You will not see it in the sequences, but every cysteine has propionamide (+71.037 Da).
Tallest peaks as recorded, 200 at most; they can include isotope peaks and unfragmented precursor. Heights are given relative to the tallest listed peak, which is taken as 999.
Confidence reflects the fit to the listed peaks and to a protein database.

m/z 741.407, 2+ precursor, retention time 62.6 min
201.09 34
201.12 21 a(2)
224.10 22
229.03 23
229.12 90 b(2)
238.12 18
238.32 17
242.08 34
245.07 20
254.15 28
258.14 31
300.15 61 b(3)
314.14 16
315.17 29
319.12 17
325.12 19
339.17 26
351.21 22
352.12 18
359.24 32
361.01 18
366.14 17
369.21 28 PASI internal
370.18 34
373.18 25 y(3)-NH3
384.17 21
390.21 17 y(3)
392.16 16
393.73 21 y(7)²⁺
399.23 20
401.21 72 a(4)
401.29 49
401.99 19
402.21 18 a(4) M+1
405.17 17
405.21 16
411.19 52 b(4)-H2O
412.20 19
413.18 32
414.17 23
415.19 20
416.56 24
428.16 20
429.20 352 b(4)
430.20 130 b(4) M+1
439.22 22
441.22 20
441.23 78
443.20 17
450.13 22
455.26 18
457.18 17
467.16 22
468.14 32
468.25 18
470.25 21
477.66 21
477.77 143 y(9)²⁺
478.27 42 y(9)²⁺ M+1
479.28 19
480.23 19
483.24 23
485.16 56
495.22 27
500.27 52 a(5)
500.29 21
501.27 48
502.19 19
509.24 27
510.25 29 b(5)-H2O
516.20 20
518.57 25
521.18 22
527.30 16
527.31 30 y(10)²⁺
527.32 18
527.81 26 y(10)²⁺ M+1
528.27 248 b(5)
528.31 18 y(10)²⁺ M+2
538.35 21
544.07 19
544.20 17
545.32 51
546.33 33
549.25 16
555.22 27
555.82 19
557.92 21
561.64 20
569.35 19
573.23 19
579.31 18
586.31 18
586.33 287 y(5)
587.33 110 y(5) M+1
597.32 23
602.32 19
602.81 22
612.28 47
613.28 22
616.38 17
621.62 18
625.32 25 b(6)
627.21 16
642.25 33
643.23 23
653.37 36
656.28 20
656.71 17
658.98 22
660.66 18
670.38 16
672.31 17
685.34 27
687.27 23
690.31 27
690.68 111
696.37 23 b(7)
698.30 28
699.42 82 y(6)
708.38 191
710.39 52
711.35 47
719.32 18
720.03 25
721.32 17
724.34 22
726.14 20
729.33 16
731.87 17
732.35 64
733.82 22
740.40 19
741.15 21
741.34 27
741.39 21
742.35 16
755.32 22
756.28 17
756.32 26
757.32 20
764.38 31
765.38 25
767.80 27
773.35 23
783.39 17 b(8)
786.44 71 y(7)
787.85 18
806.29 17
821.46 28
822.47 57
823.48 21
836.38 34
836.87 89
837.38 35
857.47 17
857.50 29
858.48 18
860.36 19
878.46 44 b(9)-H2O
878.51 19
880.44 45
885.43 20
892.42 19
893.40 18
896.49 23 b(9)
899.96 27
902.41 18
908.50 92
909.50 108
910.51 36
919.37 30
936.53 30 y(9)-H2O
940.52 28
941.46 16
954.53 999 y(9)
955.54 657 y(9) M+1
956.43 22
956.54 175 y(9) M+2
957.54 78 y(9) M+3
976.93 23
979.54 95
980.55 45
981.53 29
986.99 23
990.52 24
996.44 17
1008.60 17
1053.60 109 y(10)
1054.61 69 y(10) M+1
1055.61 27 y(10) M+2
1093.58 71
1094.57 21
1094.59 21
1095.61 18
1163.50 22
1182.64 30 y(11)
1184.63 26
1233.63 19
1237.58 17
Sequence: DLAEVPASIPVNTR (99%)
Modifications: none
Elemental formula: C64H108N18O22
From protein: Leucine-rich repeat-containing protein 4B (LRRC4B, Q9NT99)

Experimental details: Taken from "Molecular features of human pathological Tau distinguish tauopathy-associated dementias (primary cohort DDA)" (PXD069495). organism=Homo sapiens. Sample details: material: cerebral cortex; clinical group: chronic traumatic encephalopathy; extract: sarkosyl-insoluble fraction. Protease: trypsin. MS/MS acquired on timsTOF Pro.